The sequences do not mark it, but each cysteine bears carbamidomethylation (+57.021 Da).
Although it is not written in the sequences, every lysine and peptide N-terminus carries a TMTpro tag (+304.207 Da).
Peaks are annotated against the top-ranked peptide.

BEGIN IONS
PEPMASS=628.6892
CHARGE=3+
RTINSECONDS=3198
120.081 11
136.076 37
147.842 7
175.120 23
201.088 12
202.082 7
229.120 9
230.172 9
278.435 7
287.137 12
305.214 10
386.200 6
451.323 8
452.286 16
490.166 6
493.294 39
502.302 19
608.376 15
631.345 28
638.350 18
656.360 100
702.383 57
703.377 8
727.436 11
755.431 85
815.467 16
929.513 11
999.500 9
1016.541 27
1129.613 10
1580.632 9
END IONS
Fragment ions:
mz,ion
175.120,y1 +R
502.302,y4 +VVE
631.345,y5 +E
702.383,y6 +A
815.467,y7 +L
929.513,y8 +N
1016.541,y9 +S
493.294,b2 +ST
656.360,b3 +Y
755.431,b4 +V
287.137,y2-NH3
638.350,b3-H2O
727.436,a4
201.088,internal AE
202.082,internal SN
229.120,internal EV
136.076,imm Y
305.214,cleaved tag
Candidate sequences:
* STYVLSNLAEVVER (prob. 99%)
PTMs: only the fixed ones
Monoisotopic mass: 1883.0325 Da
Error: +7.0 ppm
Matched intensity: 81%
Cleavages seen: 10 of 13
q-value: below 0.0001
Organism: Mus musculus
Neutral mass: 1883.046 Da
Order not shown by the fragments: S1-T2, V11-E13

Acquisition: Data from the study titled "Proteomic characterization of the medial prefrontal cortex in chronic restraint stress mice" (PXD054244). Taxon: Mus musculus. Experimental condition: material: medial prefrontal cortex. Digested with trypsin. The instrument was Orbitrap Fusion Lumos.